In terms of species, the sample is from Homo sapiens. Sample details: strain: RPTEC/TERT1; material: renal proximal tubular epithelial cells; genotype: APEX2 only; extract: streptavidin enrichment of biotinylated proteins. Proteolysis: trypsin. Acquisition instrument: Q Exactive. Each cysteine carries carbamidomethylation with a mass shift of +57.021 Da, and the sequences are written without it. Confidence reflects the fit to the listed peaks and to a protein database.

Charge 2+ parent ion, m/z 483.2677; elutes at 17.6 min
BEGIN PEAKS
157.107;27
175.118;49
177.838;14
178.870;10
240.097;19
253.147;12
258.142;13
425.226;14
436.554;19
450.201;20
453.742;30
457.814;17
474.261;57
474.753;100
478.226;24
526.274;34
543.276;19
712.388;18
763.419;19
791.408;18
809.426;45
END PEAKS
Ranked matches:
#1 RPSQGPPAR [99%]
Elemental formula: C40H68N16O12
Theoretical neutral mass: 964.5203 Da
Source protein: 182 kDa tankyrase-1-binding protein (TNKS1BP1, Q9C0C2)
Measured neutral mass: 964.521 Da
Stretches of unproven order: S3-G5, P6-A8
Ions assigned: y1-H2O 157.107; y1 175.118; precursor-H2O^2+ 474.261; precursor-NH3^2+ 474.753; b5 526.274; y7 712.388; a8 763.419; b8 791.408; y8 809.426